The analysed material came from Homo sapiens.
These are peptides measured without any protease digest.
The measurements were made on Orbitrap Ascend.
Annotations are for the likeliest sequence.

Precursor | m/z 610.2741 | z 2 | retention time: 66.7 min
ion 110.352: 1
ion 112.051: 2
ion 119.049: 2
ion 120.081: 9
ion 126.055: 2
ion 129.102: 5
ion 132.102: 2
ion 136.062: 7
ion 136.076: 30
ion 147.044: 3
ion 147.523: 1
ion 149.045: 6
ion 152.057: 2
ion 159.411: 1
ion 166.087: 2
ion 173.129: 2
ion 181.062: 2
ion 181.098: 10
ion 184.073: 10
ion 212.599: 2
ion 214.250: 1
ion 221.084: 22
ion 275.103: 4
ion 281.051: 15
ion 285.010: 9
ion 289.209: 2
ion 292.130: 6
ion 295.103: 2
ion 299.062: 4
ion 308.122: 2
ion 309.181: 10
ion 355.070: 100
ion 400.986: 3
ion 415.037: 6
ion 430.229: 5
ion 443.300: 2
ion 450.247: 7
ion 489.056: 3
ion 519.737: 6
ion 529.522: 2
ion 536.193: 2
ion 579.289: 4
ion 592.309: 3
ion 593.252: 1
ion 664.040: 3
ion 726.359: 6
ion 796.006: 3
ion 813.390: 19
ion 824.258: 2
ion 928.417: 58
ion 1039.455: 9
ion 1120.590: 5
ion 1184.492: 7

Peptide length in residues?
Peptide length = 9 residues.

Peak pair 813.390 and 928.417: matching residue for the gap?
Delta = 115.027; match: aspartate (D) (residue mass 115.027).

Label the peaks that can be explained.
120.081  immonium F
136.076  immonium Y
166.087  y1
275.103  b2-NH3
292.130  b2
450.247  y3
519.737  y8-H2O(2+)
579.289  y4
726.359  y5
813.390  y6
928.417  y7
1039.455  y8-NH3

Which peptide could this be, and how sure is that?
YQDSFEQRF, 99%